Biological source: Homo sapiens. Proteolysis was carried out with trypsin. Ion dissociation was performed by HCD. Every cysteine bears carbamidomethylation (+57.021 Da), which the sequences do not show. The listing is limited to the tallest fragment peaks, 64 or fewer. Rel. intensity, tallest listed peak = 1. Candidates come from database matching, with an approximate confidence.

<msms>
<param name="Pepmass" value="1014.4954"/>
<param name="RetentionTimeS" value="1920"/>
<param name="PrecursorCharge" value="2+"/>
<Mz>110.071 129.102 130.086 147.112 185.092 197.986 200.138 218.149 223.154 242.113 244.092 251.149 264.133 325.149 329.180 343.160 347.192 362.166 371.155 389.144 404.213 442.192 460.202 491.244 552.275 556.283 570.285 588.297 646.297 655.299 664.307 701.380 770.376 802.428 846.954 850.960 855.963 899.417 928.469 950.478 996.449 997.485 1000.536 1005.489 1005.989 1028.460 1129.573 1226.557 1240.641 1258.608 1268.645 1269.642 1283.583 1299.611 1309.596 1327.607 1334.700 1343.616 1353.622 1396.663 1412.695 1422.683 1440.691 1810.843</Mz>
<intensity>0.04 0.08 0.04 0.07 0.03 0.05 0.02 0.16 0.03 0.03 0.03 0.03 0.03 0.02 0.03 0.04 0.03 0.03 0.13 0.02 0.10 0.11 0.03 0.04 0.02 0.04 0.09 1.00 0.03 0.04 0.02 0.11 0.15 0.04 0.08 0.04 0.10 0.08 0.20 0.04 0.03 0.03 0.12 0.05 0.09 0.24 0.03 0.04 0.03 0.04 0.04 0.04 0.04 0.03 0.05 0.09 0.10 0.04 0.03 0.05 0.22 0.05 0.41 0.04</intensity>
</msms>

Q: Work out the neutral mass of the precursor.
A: Take the m/z, subtract 1.00728, multiply what remains by 2, and you get 2026.976 Da.

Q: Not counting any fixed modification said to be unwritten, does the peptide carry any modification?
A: None.

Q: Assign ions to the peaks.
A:
  147.112 y1
  218.149 y2
  347.192 y3
  404.213 y4
  491.244 y5
  588.297 y6
  701.380 y7
  802.428 y8
  1000.536 y10
  1129.573 y11
  1258.608 y12
  928.469 y18^2
  244.092 b3
  343.160 b4
  556.283 b6
  770.376 b8
  899.417 b9
  1028.460 b10
  1226.557 b12
  1327.607 b13
  664.307 b13^2
  1440.691 b14
  1810.843 b18
  129.102 y1-H2O
  130.086 y1-NH3
  200.138 y2-H2O
  329.180 y3-H2O
  570.285 y6-H2O
  325.149 b4-H2O
  1309.596 b13-H2O
  655.299 b13-H2O^2
  1422.683 b14-H2O
  1299.611 a13
  1412.695 a14
  1005.489 p-H2O^2
  1005.989 p-NH3^2
  185.092 internal PS
  242.113 internal PSG
  371.155 internal PSGE
  442.192 internal PSGEA

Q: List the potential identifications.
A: GDAVGRVDEEPTTLPSGEAK [almost certain, 99%]

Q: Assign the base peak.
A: That peak, m/z 588.297, is y6: the last 6 residues (PSGEAK), charge 1+.

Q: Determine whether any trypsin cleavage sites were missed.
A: 1 altogether: after R6.